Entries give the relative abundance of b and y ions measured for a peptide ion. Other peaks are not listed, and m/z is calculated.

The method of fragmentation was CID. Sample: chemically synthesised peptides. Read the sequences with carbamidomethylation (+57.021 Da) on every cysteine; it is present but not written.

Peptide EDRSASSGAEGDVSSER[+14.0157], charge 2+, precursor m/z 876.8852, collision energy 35
318.18, int 20 <y2>
401.18, int 50 <b3>
492.24, int 20 <y4>
591.31, int 540 <y5>
646.28, int 10 <b6>
706.34, int 20 <y6>
718.30, int 20 <b15 2+>
733.31, int 40 <b7>
754.85, int 1000 <y15 2+>
763.36, int 210 <y7>
782.82, int 20 <b16 2+>
812.36, int 610 <y16 2+>
861.37, int 100 <b9>
892.40, int 30 <y8>
963.44, int 40 <y9>
990.41, int 120 <b10>
1020.46, int 90 <y10>
1047.43, int 20 <b11>
1107.49, int 90 <y11>
1162.46, int 550 <b12>
1194.52, int 60 <y12>
1261.53, int 50 <b13>
1265.56, int 60 <y13>
1348.56, int 20 <b14>
1352.59, int 110 <y14>
1435.59, int 20 <b15>
1564.64, int 120 <b16>

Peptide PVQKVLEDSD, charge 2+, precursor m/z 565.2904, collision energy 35
197.13, int 270 <b2>
221.08, int 203 <y2>
276.68, int 14 <b5 2+>
325.19, int 297 <b3>
333.22, int 27 <b6 2+>
336.10, int 162 <y3>
397.74, int 95 <b7 2+>
403.20, int 41 <y7 2+>
453.28, int 257 <b4>
455.26, int 743 <b8 2+>
465.15, int 446 <y4>
467.23, int 81 <y8 2+>
498.77, int 1000 <b9 2+>
516.76, int 162 <y9 2+>
552.35, int 338 <b5>
578.23, int 203 <y5>
665.43, int 946 <b6>
677.30, int 176 <y6>
794.48, int 635 <b7>
805.39, int 406 <y7>
909.50, int 311 <b8>
933.45, int 986 <y8>
996.54, int 68 <b9>
1032.52, int 122 <y9>

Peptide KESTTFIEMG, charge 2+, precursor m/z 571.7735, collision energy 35
207.08, int 200 <y2>
258.14, int 20 <b2>
336.12, int 150 <y3>
345.18, int 20 <b3>
404.22, int 20 <b7 2+>
446.22, int 60 <b4>
449.21, int 150 <y4>
468.74, int 240 <b8 2+>
534.26, int 680 <b9 2+>
547.27, int 170 <b5>
596.27, int 90 <y5>
694.34, int 250 <b6>
697.32, int 40 <y6>
798.37, int 20 <y7>
807.42, int 610 <b7>
885.40, int 10 <y8>
936.47, int 1000 <b8>
1014.44, int 20 <y9>

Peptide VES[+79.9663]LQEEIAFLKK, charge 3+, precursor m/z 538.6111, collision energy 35
229.12, int 110 <b2>
268.18, int 10 <y4 2+>
275.21, int 20 <y2>
303.70, int 20 <y5 2+>
360.24, int 30 <y6 2+>
388.29, int 30 <y3>
396.12, int 20 <b3>
424.77, int 50 <y7 2+>
489.29, int 70 <y8 2+>
509.20, int 10 <b4>
553.32, int 60 <y9 2+>
606.40, int 110 <y5>
609.86, int 130 <y10 2+>
637.26, int 20 <b5>
693.36, int 1000 <y11 2+>
719.48, int 40 <y6>
734.36, int 10 <b12 2+>
757.88, int 190 <y12 2+>
766.30, int 10 <b6>
848.52, int 20 <y7>
895.34, int 40 <b7>
977.57, int 10 <y8>

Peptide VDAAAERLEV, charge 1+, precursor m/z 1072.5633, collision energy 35
516.31, int 40 <y4>
713.36, int 40 <b7>
787.43, int 10 <y7>
826.44, int 20 <b8>
858.47, int 1000 <y8>
955.48, int 100 <b9>
973.49, int 120 <y9>

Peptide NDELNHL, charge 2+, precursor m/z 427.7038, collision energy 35
132.10, int 40 <y1>
230.08, int 670 <b2>
269.16, int 110 <y2>
313.17, int 20 <y5 2+>
359.12, int 570 <b3>
362.16, int 270 <b6 2+>
370.68, int 910 <y6 2+>
383.20, int 580 <y3>
472.20, int 180 <b4>
496.29, int 770 <y4>
586.25, int 30 <b5>
625.33, int 1000 <y5>
723.31, int 90 <b6>
740.36, int 170 <y6>

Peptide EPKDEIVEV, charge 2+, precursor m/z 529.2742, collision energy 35
227.10, int 250 <b2>
247.13, int 312 <y2>
300.14, int 10 <b5 2+>
346.20, int 135 <y3>
355.20, int 73 <b3>
406.21, int 21 <b7 2+>
416.23, int 146 <y7 2+>
459.28, int 21 <y4>
464.75, int 31 <y8 2+>
470.22, int 375 <b4>
712.35, int 31 <b6>
811.42, int 115 <b7>
831.45, int 1000 <y7>
940.46, int 52 <b8>

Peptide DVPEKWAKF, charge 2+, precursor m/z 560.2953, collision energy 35
215.10, int 20 <b2>
294.18, int 10 <y2>
453.25, int 1000 <y7 2+>
477.76, int 10 <b8 2+>
502.78, int 180 <y8 2+>
551.30, int 40 <y4>
679.39, int 30 <y5>
808.44, int 20 <y6>
826.41, int 20 <b7>
905.49, int 140 <y7>
954.50, int 10 <b8>

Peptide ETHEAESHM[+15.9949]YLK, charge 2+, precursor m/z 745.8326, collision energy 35
260.20, int 68 <y2>
349.14, int 45 <b6 2+>
368.16, int 205 <b3>
392.66, int 45 <b7 2+>
423.26, int 91 <y3>
497.20, int 205 <b4>
497.74, int 23 <y8 2+>
534.71, int 227 <b9 2+>
562.26, int 91 <y9 2+>
568.24, int 205 <b5>
570.30, int 250 <y4>
616.24, int 477 <b10 2+>
630.79, int 1000 <y10 2+>
672.78, int 432 <b11 2+>
681.31, int 432 <y11 2+>
697.28, int 386 <b6>
707.35, int 250 <y5>
784.31, int 159 <b7>
794.39, int 273 <y6>
921.37, int 114 <b8>
923.43, int 250 <y7>
994.47, int 727 <y8>
1068.41, int 68 <b9>
1123.51, int 318 <y9>
1231.47, int 91 <b10>

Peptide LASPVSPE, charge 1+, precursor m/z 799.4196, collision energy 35
245.11, int 80 <y2>
332.15, int 190 <y3>
369.21, int 20 <b4>
431.21, int 20 <y4>
468.28, int 140 <b5>
528.27, int 940 <y5>
555.31, int 1000 <b6>
615.30, int 470 <y6>
652.37, int 40 <b7>
686.34, int 10 <y7>

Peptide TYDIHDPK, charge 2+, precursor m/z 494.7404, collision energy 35
147.11, int 20 <y1>
244.17, int 680 <y2>
265.12, int 30 <b2>
359.19, int 20 <y3>
380.15, int 40 <b3>
609.34, int 30 <y5>
630.29, int 40 <b5>
724.36, int 150 <y6>
745.32, int 1000 <b6>

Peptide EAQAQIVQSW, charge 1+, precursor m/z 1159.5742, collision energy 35
329.15, int 20 <b3>
420.19, int 40 <y3>
519.26, int 30 <y4>
528.24, int 50 <b5>
632.34, int 80 <y5>
641.33, int 520 <b6>
740.39, int 770 <b7>
760.40, int 100 <y6>
831.44, int 70 <y7>
868.45, int 570 <b8>
955.48, int 1000 <b9>
959.49, int 150 <y8>

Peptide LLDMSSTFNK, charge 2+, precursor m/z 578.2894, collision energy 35
227.18, int 230 <b2>
261.16, int 40 <y2>
342.20, int 190 <b3>
408.22, int 60 <y3>
465.21, int 50 <y8 2+>
473.24, int 100 <b4>
509.27, int 70 <y4>
521.75, int 280 <y9 2+>
560.27, int 450 <b5>
596.30, int 130 <y5>
647.31, int 50 <b6>
683.34, int 300 <y6>
748.35, int 30 <b7>
814.38, int 150 <y7>
895.42, int 70 <b8>
929.40, int 1000 <y8>
1009.47, int 180 <b9>
1042.49, int 60 <y9>

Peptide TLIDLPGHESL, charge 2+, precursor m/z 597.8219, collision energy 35
215.14, int 240 <b2>
219.13, int 20 <y2>
328.22, int 110 <b3>
376.70, int 10 <y7 2+>
443.25, int 260 <b4>
485.24, int 20 <y4>
488.76, int 20 <b9 2+>
490.76, int 340 <y9 2+>
532.27, int 150 <b10 2+>
542.26, int 40 <y5>
547.30, int 10 <y10 2+>
556.33, int 390 <b5>
639.31, int 1000 <y6>
653.39, int 20 <b6>
752.39, int 220 <y7>
847.47, int 20 <b8>
867.42, int 540 <y8>
976.51, int 30 <b9>
980.50, int 570 <y9>
1063.54, int 40 <b10>